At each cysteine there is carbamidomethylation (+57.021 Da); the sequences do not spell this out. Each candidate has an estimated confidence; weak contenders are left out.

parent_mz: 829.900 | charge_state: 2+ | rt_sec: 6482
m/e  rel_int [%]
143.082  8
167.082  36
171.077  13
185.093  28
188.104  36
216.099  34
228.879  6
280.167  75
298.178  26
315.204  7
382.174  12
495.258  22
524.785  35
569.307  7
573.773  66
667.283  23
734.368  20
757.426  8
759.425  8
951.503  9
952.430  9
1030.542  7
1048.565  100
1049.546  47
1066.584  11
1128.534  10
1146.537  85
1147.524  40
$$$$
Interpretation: NTPSLPPWVAGGS(ph)PAK
Match confidence: 90%
Protein's organism: Caenorhabditis elegans
Observed mass: 1657.785 Da
Order not fixed by the main ion series: N1-T2, P3-L5, W8-V9, A10-S13, P14-K16
Labelled peaks: internal PS-H2O = 167.08, internal PS = 185.09, a2 = 188.10, b2 = 216.10, y3-NH3 = 298.18, y3 = 315.20, b4-H2O = 382.17, b5-H2O = 495.26, y11-H3PO4++ = 524.79, y7-H3PO4 = 569.31, y11++ = 573.77, y7 = 667.28, y10-H3PO4 = 951.50, y9 = 952.43, y11-H3PO4 = 1048.57, y11-H2O = 1128.53, y11 = 1146.54

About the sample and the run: The sample under study is from Caenorhabditis elegans. Sample details: material: whole animals, neuronal proteins labelled by TurboID; genotype: pan-neuronal pkc-1(A160E) gain of function; pan-neuronal TurboID; time: young adult; extract: streptavidin-enriched proteins, phosphopeptides. Peptides were generated by digestion with trypsin. MS/MS on Q Exactive HF, fragmentation by HCD.